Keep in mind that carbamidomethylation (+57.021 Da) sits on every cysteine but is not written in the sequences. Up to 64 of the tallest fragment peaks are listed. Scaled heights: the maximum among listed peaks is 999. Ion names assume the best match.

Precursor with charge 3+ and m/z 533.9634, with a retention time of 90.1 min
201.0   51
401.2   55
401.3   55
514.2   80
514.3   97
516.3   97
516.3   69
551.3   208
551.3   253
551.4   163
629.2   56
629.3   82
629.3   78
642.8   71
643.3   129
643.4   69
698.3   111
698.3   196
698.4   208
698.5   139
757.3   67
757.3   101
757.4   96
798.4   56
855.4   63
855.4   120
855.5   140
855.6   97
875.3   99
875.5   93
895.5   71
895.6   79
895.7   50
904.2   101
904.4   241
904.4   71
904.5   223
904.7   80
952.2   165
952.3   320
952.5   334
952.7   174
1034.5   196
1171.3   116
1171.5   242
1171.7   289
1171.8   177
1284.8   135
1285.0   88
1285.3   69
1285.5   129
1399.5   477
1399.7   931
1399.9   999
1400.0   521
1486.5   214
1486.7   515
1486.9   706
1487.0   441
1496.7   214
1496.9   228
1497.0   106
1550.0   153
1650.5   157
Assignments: y9^2 at 551.3; y10 at 1171.7; y11 at 1284.8; y11^2 at 643.3; y12 at 1399.9; y13 at 1486.9; b2 at 201.0; b8 at 855.5; a4 at 401.3
Putative peptide: LSDIAIEINHLSFK (0.90)
Modified residues: none
Elemental formula: C73H118N18O22
Error: +1.0 ppm
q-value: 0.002
Protein: Energy-coupling factor transporter ATP-binding protein EcfA1 (ecfA1, Q6MSQ1)

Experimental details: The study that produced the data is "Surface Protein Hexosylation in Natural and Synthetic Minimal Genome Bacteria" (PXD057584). The study's record names Mycoplasmoides genitalium G37 and Mycoplasma mycoides subsp. capri str. GM12. The study tests whether the surface protein hexosylation system, which uses hexoses cleaved from exogenous oligosaccharides, is conserved in minimal-genome mycoplasmas, including the synthetic minimal bacterium JCVI-Syn3A. Membrane-enriched proteins were digested and analysed by LC-MS/MS to find hexosylated peptides and sites. Proteins were cut into peptides with trypsin. The mass spectrometer was LTQ Orbitrap Velos Pro. Fragment tolerance: 0.5 m/z.